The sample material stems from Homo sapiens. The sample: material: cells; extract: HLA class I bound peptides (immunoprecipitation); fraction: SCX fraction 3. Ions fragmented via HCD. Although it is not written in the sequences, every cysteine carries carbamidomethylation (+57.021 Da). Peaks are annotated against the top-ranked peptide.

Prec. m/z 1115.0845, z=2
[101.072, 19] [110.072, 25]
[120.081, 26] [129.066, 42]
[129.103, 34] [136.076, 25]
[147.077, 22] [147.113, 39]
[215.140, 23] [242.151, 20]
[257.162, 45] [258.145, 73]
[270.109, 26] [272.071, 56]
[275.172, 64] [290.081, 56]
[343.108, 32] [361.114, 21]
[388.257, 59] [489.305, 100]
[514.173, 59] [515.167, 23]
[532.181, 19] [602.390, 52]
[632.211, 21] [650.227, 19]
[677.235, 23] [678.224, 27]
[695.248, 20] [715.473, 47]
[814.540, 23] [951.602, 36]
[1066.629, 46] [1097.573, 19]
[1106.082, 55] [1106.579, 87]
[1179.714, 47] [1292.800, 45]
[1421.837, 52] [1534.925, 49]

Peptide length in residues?
19 residues long.

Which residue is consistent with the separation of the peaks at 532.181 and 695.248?
The gap equals 163.067 and corresponds to tyrosine (Y), which has a residue mass of 163.063.

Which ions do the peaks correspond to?
mz,ion
147.11,y1 +K
275.17,y2 +Q
388.26,y3 +L
489.31,y4 +T
602.39,y5 +L
715.47,y6 +L
814.54,y7 +V
951.60,y8 +H
1066.63,y9 +D
1179.71,y10 +L
1292.80,y11 +L
1421.84,y12 +E
1534.93,y13 +L
290.08,b2 +EC
532.18,b5 +ANG
695.25,b6 +Y
129.10,y1-H2O
257.16,y2-H2O
258.15,y2-NH3
272.07,b2-H2O
343.11,b3-H2O
514.17,b5-H2O
677.24,b6-H2O
678.22,b6-NH3
1106.08,prec-H2O++
1106.58,prec-NH3++
215.14,int LT
242.15,int LQ
101.07,imm(Q)
110.07,imm(H)
136.08,imm(Y)

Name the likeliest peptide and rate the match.
ECANGYLELLDHVLLTLQK
Posterior probability: 0.99